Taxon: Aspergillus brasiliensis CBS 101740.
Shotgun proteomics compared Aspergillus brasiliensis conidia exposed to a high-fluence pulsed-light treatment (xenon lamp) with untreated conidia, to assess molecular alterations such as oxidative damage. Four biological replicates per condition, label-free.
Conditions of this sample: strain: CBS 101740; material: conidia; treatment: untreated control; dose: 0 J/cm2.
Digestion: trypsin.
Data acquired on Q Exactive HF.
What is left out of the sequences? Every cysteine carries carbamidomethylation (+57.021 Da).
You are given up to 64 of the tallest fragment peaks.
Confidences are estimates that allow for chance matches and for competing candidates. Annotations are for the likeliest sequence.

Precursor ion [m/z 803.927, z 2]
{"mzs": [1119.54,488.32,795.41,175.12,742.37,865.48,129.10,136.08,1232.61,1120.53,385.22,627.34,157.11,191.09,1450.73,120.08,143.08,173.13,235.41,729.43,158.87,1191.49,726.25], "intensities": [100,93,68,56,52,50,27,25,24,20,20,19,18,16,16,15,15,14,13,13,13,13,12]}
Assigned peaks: {"b(9)": 1119.54, "y(4)": 488.32, "precursor-NH3 2+": 795.41, "y(1)": 175.12, "b(6)": 742.37, "y(7)": 865.48, "immonium Y": 136.08, "b(10)": 1232.61, "b(3)": 385.22, "b(5)": 627.34, "y(1)-H2O": 157.11, "y(12)": 1450.73}
Leading candidate: RVELEDYVDLISR
Chance of being right: 99%
Lower-ranked matches: n/a
Modifications: none | Formula: C70H115N19O24 | Theoretical neutral mass: 1605.8362 Da | Intensity explained: 76% | Cleavages seen: 7 of 12 | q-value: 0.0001 | From protein: Fimbrin (ASPBRDRAFT_59044, A0A1L9U7G7) | Protein positions: 73-85